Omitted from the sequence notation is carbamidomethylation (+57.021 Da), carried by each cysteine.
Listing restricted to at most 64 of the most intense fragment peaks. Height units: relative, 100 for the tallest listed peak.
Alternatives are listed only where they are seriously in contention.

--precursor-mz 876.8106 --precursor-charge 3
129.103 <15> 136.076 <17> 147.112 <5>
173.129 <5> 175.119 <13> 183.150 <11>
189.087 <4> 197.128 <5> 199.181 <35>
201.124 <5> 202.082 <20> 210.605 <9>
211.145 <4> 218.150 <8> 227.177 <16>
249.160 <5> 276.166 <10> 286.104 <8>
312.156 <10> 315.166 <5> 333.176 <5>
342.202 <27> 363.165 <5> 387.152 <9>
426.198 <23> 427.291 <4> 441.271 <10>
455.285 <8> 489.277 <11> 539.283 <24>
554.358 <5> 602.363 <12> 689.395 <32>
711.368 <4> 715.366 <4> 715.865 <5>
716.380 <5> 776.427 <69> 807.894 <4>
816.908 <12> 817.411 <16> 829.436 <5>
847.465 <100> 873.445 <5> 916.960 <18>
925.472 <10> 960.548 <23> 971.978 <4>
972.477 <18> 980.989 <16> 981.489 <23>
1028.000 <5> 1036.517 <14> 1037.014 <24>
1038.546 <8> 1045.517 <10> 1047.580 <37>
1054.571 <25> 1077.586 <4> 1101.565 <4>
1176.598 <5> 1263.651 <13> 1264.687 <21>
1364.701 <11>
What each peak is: 175.12: y1 +R | 276.17: y2 +T | 489.28: y4 +NV | 602.36: y5 +L | 689.40: y6 +S | 776.43: y7 +S | 847.47: y8 +A | 960.55: y9 +I | 1047.58: y10 +S | 1263.65: y12 +SE | 1364.70: y13 +T | 227.18: b2 +II | 342.20: b3 +D | 455.29: b4 +I | 554.36: b5 +V | 1054.57: b9 | 199.18: a2 | 427.29: a4 | 173.13: int. SI-CO | 183.15: int. PI-CO | 189.09: int. TS | 201.12: int. SI | 211.15: int. PI | 315.17: int. SLN | 441.27: int. IDIV
ID: IIDIVKENEPITSESIASSLNVTR (confidence 99%)
Modified residues: none | Theoretical neutral mass: 2627.4018 Da | Mass error: +3.1 ppm | Matched intensity: 54% | Bond coverage: 16 of 23 | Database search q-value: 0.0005 | Protein: Transcriptional repressor ccpn (CD630_24120, Q181Z7) | Protein's organism: Clostridioides difficile | Precursor neutral mass: 2627.410 Da

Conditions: In terms of species, the sample is from Clostridioides difficile 630. The sample: strain: 630; material: spores; extract: total spore proteins, urea 8 M. Proteins were subjected to digestion with trypsin. The mass spectrometer used was Q Exactive HF, with HCD as the fragmentation method.